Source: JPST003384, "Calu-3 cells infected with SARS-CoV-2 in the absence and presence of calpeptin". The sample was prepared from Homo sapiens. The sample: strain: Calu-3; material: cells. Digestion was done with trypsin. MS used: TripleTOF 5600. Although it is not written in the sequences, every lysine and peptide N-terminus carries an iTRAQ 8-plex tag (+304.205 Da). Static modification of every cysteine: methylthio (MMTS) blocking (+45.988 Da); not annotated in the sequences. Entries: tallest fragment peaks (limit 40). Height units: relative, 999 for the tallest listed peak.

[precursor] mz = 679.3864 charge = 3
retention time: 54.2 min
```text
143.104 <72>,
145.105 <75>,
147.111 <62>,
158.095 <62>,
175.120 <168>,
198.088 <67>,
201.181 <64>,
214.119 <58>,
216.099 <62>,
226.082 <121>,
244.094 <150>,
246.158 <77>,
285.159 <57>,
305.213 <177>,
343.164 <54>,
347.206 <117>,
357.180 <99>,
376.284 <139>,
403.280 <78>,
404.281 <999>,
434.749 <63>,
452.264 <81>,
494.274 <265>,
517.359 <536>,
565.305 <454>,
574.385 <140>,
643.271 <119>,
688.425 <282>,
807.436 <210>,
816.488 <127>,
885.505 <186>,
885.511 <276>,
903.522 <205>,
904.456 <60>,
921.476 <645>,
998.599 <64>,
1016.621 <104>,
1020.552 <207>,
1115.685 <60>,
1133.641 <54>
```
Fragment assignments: 158.095 = y1-NH3; 175.120 = y1; 198.088 = internal-QS-H2O; 214.119 = internal-VN; 216.099 = internal-QS; 226.082 = internal-NE-H2O; 244.094 = internal-NE; 246.158 = y2; 285.159 = internal-IGN; 305.213 = intact tag; 343.164 = internal-VNE; 347.206 = y3; 357.180 = internal-NEL; 376.284 = a1; 404.281 = b1; 494.274 = y4; 517.359 = b2; 565.305 = y5; 574.385 = b3; 688.425 = b4; 807.436 = y7; 816.488 = b5; 885.511 = b6-H2O; 903.522 = b6; 904.456 = y8-NH3; 921.476 = y8; 998.599 = b7-H2O; 1016.621 = b7; 1020.552 = y9; 1115.685 = b8; 1133.641 = y10
Possible peptides: {"VIGNQSLVNELAFTAR": "99%"}
Elemental formula: C83[13C]7H150N25[15N]O27 | Calculated monoisotopic mass: 2035.1369 Da | Matched intensity: 88% | Cleavages seen: 14 of 15 | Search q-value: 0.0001 | Protein's organism: Homo sapiens | Precursor neutral mass: 2035.137 Da | Residues whose order the peaks leave open: E10-L11